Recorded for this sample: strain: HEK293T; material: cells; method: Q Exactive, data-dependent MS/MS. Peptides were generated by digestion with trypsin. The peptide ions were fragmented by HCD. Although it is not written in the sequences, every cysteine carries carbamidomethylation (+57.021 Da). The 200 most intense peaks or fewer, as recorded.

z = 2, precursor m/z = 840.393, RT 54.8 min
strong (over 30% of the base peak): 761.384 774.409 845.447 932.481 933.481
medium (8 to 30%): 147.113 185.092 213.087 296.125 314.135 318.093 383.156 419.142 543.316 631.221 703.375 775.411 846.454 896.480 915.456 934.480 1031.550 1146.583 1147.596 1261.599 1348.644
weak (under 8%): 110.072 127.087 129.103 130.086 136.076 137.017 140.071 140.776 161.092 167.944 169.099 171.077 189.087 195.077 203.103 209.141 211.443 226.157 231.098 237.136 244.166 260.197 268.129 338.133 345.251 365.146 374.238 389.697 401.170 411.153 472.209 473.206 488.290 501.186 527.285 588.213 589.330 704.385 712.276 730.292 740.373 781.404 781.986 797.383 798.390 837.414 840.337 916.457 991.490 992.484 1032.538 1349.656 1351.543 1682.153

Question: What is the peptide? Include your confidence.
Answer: ETTSDDVSAANTNNLK
Assignment confidence: secure

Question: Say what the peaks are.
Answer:
* 147.113 = y1
* 260.197 = y2
* 374.238 = y3
* 488.290 = y4
* 589.330 = y5
* 703.375 = y6
* 774.409 = y7
* 845.447 = y8
* 932.481 = y9
* 1031.550 = y10
* 1146.583 = y11
* 1261.599 = y12
* 1348.644 = y13
* 231.098 = b2
* 129.103 = y1-H2O
* 130.086 = y1-NH3
* 915.456 = y9-NH3
* 213.087 = b2-H2O
* 314.135 = b3-H2O
* 401.170 = b4-H2O
* 631.221 = b6-H2O
* 730.292 = b7-H2O
* 203.103 = a2
* 161.092 = TS-CO internal
* 171.077 = TS-H2O internal
* 189.087 = TS internal
* 318.093 = SDD internal
* 419.142 = TSDD internal
* 775.411 = y7 M+1
* 846.454 = y8 M+1
* 916.457 = y9-NH3 M+1
* 933.481 = y9 M+1
* 934.480 = y9 M+2
* 1349.656 = y13 M+1

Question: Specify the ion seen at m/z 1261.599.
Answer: The ion y12 accounts for m/z 1261.599: the last 12 residues (DDVSAANTNNLK), charge 1+.

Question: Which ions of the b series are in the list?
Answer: b2.